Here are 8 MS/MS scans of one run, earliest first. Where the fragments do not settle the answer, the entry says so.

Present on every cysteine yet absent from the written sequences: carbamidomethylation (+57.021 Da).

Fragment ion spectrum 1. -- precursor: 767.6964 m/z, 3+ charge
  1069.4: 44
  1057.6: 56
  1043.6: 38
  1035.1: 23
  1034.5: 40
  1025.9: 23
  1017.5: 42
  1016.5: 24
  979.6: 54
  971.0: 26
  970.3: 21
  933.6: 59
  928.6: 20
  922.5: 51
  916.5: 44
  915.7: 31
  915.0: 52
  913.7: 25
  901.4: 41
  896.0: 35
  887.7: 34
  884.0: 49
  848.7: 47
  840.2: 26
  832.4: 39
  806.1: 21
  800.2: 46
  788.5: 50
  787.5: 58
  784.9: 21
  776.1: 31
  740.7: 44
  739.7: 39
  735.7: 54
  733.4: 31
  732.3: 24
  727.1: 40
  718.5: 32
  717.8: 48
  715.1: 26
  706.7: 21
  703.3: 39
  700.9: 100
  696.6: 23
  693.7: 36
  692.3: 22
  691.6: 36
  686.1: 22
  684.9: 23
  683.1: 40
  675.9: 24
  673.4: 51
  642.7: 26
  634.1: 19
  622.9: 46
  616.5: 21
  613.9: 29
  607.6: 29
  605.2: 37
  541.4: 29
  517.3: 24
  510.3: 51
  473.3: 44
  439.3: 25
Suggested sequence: NTQNFKPAPATNTQN[Deamidated]YATYR (prob. 65%); else NTQNFKPAPATNTQ[Deamidated]NYATYR (prob. 25%); else NTQNFKPAPATN[Deamidated]TQNYATYR (prob. 5%)
Localization is not certain.
Labelled peaks (top candidate):
439.3,y3
510.3,y4
605.2,b5
634.1,b12-H2O^2
642.7,b12^2
673.4,y5
693.7,b13^2
700.9,y12^2
733.4,b6
784.9,y14^2
806.1,b15-H2O^2
901.4,b8
916.5,y7
922.5,y16^2
979.6,y17^2
1017.5,y8
1043.6,y18^2

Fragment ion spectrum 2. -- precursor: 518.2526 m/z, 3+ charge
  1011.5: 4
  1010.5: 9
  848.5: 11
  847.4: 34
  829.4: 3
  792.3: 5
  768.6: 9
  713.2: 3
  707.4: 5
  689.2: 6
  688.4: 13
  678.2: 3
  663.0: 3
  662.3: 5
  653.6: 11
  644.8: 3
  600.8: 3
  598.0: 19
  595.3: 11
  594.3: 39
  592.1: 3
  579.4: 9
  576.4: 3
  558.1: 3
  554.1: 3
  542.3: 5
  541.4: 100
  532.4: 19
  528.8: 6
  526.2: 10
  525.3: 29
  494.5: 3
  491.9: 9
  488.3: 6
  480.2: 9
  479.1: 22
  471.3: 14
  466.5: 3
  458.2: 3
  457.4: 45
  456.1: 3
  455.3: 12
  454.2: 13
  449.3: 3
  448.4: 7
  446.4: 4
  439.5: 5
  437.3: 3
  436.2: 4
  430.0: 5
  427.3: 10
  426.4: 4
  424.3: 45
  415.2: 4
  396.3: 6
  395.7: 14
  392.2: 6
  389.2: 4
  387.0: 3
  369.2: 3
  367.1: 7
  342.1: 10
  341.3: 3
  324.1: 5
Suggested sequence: QTEIAYGT[Dehydrated]LDSGSTK (prob. 85%)
Labelled peaks:
342.1,b3-NH3
392.2,y4
395.7,y8^2
424.3,y9^2
454.2,b4-H2O
471.3,b9-H2O^2
479.1,y5
525.3,b5-H2O
532.4,y11-H2O^2
541.4,y11^2
594.3,y6
595.3,y6 iso1
598.0,y12^2
653.6,b13^2 or y13-H2O^2
662.3,y13^2
688.4,b6-H2O
707.4,y7
847.4,y9
848.5,y9 iso1
1010.5,y10
1011.5,y10 iso1

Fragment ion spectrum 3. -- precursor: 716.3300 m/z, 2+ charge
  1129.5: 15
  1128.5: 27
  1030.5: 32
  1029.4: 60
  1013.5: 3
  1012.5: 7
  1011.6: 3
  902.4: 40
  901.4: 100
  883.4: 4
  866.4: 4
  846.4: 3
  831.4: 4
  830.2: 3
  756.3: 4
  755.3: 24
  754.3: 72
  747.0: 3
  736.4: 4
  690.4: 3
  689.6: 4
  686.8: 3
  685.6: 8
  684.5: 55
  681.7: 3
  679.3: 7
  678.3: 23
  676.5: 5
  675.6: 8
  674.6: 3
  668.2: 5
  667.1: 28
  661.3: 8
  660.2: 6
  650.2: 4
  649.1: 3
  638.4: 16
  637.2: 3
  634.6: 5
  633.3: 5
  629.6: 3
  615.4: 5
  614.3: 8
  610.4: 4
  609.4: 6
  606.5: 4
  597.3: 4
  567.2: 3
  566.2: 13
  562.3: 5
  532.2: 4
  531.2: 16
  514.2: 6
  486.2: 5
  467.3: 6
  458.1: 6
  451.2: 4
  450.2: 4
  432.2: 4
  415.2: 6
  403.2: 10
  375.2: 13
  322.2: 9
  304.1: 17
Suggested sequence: VGM[Oxidation]VQFSTS[Formyl]EFR (prob. 90%)
Labelled peaks:
304.1,b3
322.2,y2
375.2,a4
403.2,b4
451.2,y3
514.2,b5-NH3
531.2,b5
532.2,b5 iso1
566.2,y4
567.2,y4 iso1
638.4,y10^2
660.2,b6-H2O
661.3,b6-NH3
667.1,y11^2 or y5
678.3,b6
679.3,b6 iso1
754.3,y6
755.3,y6 iso1
866.4,b8
883.4,y7-H2O
901.4,y7
902.4,y7 iso1
1012.5,y8-NH3
1013.5,y8-NH3 iso1
1029.4,y8
1030.5,y8 iso1
1128.5,y9
1129.5,y9 iso1

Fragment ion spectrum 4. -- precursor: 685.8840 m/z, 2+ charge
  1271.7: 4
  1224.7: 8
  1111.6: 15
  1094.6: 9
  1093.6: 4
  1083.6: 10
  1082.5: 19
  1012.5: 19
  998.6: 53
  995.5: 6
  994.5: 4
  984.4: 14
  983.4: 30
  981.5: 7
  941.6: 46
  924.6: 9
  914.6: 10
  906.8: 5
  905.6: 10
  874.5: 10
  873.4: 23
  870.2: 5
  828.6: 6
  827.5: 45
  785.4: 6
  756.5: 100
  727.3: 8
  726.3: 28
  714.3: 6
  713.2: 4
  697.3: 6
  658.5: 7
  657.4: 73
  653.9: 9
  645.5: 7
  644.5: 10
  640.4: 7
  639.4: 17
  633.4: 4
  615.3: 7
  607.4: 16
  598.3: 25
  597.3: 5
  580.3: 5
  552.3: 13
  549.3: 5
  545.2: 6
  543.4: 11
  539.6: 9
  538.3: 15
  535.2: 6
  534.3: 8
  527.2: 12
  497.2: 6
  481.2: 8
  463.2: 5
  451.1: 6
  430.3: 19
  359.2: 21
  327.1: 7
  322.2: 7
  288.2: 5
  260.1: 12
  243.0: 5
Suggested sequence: GS[Formyl]SLGNAVNLAVLK (prob. 40%); else GSS[Formyl]LGNAVNLAVLK (prob. 30%)
Localization is not certain.
Labelled peaks (top candidate):
260.1,b3 or y2
359.2,y3
430.3,y4 or b5
527.2,b6-NH3
543.4,y5
597.3,b7-H2O
598.3,b7-NH3
615.3,b7
639.4,y6-H2O
657.4,y6
658.5,y6 iso1
697.3,b8-NH3
714.3,b8
756.5,y7
827.5,y8
828.6,y8 iso1
924.6,y9-NH3
941.6,y9
981.5,y10-NH3
994.5,b11-H2O
995.5,b11-NH3
998.6,y10
1012.5,b11
1094.6,y11-NH3 or b12-NH3
1111.6,b12
1224.7,b13

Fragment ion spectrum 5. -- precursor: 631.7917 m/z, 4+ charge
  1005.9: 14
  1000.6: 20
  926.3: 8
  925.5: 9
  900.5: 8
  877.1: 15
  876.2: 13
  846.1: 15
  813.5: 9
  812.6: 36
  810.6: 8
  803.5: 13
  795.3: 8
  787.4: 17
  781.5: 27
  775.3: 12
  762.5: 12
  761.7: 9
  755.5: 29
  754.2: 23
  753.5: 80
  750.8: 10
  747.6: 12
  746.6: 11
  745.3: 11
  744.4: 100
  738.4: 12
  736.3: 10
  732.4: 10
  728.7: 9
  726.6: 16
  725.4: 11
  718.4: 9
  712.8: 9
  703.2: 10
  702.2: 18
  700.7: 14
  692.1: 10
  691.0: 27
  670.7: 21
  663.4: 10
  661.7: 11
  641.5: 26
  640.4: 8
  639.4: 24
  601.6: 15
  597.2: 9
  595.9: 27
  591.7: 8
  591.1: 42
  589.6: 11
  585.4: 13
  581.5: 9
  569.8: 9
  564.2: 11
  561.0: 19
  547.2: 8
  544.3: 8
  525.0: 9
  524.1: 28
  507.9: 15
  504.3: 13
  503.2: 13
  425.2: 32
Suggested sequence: AGQNGWHVSAICVENFNDVSYR via the M+1 peak (prob. 99%)
Labelled peaks:
425.2,y3
639.4,y5
640.4,y5 iso1
641.5,b12^2
691.0,b13^2
702.2,y11^2
753.5,y6
755.5,b14^2
812.6,b15^2
900.5,y7
1000.6,b18^2

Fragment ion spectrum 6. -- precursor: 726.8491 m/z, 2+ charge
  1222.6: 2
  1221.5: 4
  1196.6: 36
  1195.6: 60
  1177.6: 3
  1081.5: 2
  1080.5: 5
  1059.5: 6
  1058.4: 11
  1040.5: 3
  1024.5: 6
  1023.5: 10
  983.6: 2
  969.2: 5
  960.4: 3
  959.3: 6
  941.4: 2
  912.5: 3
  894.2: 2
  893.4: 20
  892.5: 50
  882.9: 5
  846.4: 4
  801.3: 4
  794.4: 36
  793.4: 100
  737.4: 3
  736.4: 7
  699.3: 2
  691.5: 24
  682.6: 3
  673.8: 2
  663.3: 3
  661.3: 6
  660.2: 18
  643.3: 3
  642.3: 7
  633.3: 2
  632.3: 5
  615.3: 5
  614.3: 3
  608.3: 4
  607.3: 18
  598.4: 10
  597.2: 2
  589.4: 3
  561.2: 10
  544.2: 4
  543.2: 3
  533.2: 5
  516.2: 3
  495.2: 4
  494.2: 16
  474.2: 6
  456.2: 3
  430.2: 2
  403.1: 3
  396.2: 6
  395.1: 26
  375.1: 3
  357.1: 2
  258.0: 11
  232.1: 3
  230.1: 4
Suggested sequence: AWN[Deamidated]GMVGELVYGR (prob. 98%)
Labelled peaks:
230.1,a2
232.1,y2
258.0,b2
395.1,y3
396.2,y3 iso1
430.2,b4
494.2,y4
495.2,y4 iso1
533.2,a5
543.2,b5-H2O
544.2,b5-NH3
561.2,b5
598.4,y11^2
607.3,y5
608.3,y5 iso1
632.3,a6
642.3,b6-H2O
660.2,b6
661.3,b6 iso1
691.5,y12^2
699.3,b7-H2O
736.4,y6
737.4,y6 iso1
793.4,y7
794.4,y7 iso1
846.4,b8
892.5,y8
893.4,y8 iso1
941.4,b9-H2O
959.3,b9
960.4,b9 iso1
1023.5,y9
1024.5,y9 iso1
1040.5,b10-H2O
1058.4,b10
1059.5,b10 iso1
1080.5,y10
1081.5,y10 iso1
1177.6,y11-H2O
1195.6,y11
1196.6,y11 iso1
1221.5,b11
1222.6,b11 iso1

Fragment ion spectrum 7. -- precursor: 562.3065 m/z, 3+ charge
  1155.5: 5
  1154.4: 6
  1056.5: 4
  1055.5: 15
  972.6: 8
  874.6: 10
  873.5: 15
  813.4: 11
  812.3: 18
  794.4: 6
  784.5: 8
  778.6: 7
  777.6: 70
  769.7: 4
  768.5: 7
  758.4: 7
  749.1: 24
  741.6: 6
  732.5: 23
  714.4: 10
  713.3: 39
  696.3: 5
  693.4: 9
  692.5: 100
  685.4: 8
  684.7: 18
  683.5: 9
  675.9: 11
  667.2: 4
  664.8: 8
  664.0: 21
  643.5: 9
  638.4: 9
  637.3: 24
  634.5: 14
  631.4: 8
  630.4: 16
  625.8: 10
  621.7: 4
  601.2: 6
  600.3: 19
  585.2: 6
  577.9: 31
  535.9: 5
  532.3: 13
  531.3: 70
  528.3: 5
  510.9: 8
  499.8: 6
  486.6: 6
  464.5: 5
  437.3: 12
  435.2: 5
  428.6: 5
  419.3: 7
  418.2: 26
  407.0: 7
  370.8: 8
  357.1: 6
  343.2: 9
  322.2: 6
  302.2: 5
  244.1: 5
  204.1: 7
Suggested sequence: [Formyl]-DKVNDIVDQVITIGK (prob. 25%); else DK[Formyl]VNDIVDQVITIGK (prob. 15%)
Localization is not certain.
Labelled peaks (top candidate):
204.1,y2
244.1,a2
343.2,a3
370.8,y7-H2O^2
418.2,y4
419.3,y4 iso1
437.3,y8^2
528.3,b9^2
531.3,y5
532.3,y5 iso1
577.9,b10^2
600.3,b5
601.2,b5 iso1
630.4,y6
631.4,y6 iso1
634.5,b11^2
675.9,b12-H2O^2
684.7,b12^2
696.3,b6-NH3
713.3,b6
714.4,b6 iso1
732.5,b13-H2O^2
758.4,y7
794.4,b7-H2O
812.3,b7
813.4,b7 iso1
873.5,y8
874.6,y8 iso1
972.6,y9
1055.5,b9
1056.5,b9 iso1
1154.4,b10
1155.5,b10 iso1

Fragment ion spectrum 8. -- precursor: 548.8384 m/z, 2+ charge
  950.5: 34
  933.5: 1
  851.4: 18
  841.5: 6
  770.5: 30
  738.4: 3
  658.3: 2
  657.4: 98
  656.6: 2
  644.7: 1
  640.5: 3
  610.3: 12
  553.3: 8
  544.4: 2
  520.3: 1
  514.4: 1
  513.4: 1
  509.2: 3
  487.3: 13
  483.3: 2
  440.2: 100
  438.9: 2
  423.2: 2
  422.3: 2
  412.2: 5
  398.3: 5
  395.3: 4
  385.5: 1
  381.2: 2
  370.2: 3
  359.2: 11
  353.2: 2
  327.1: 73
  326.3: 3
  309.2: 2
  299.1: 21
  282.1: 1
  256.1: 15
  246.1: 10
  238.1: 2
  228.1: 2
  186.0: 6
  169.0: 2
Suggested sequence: [Formyl]-LNAILGQIVK (prob. 90%)
Labelled peaks:
238.1,b2-H2O
246.1,y2
256.1,b2
299.1,a3
327.1,b3
359.2,y3
412.2,a4
422.3,b4-H2O
440.2,b4
487.3,y4
544.4,y5
553.3,b5
610.3,b6
640.5,y6-NH3
657.4,y6
658.3,y6 iso1
738.4,b7
770.5,y7
841.5,y8
851.4,b8
933.5,b9-NH3
950.5,b9

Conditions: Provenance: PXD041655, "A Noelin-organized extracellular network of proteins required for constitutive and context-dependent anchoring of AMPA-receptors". The study covers Mus musculus and Rattus norvegicus. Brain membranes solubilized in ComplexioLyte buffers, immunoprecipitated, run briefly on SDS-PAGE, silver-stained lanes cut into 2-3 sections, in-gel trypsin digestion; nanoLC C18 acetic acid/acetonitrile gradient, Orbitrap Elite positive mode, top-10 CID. Conditions of this sample: method: Orbitrap Elite, nanoLC-MS/MS, CID top-10, positive; genotype: Noelin-1/2/3 triple knockout; treatment: affinity purification with anti-GluA1-4 antibody mix. The proteins had been digested by trypsin. Fragmentation = CID. Fragment tolerance: 0.5 m/z.